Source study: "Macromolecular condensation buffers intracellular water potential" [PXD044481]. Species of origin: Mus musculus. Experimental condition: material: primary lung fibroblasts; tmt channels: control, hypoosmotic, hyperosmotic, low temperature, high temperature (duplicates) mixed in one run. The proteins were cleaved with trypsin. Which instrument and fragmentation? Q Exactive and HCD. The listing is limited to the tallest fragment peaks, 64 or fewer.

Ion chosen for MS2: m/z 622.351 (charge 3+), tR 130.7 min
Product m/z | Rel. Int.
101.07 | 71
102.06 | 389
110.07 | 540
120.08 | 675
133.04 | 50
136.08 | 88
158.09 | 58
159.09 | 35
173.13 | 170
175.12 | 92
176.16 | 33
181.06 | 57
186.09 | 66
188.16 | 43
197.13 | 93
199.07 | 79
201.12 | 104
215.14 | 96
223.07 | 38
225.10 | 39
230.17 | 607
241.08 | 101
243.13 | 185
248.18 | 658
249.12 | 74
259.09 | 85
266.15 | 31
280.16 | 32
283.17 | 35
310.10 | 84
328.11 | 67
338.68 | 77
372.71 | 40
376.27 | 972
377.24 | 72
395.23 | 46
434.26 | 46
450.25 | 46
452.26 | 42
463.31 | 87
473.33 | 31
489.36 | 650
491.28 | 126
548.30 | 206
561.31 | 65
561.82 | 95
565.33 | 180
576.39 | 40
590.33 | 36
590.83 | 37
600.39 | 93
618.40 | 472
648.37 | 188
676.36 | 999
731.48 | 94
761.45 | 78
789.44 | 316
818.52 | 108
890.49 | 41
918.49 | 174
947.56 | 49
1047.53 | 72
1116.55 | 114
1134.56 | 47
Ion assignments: 676.36 b5, 376.27 y1, 120.08 F immonium, 489.36 y2, 230.17 tag ion, 618.40 y3, 102.06 E immonium, 789.44 b6, 548.30 b4, 648.37 a5, 243.13 internal LE, 918.49 b7, 173.13 internal SL-CO, 491.28 b3, 1116.55 b9-H2O, 818.52 y5, 201.12 internal SL, 241.08 internal EE-H2O, 215.14 internal LE-CO, 731.48 y4, 600.39 y3-H2O, 259.09 internal EE, 761.45 a6, 377.24 b1, 1047.53 b8, 101.07 Q immonium, 186.09 internal GQ, 158.09 internal GQ-CO, 947.56 y6, 1134.56 b9, 434.26 b2, 890.49 a7
Sequences that fit:
1. (+229.16)-FGGGQLEESLELK(+229.16), probability 99%
Modified residues: a TMT 6/10/11-plex tag on the N-terminus and a TMT 6/10/11-plex tag on K13 | Molecular formula: C78[13C]8H139N17[15N]2O26 | Theoretical neutral mass: 1864.0348 Da | Share of listed intensity explained: 72% | Protein match: Methionine--tRNA ligase, cytoplasmic (Mars1, E9QB02) | Residues: 819-831 | Protein's organism: Mus musculus | Observed mass: 1864.031 Da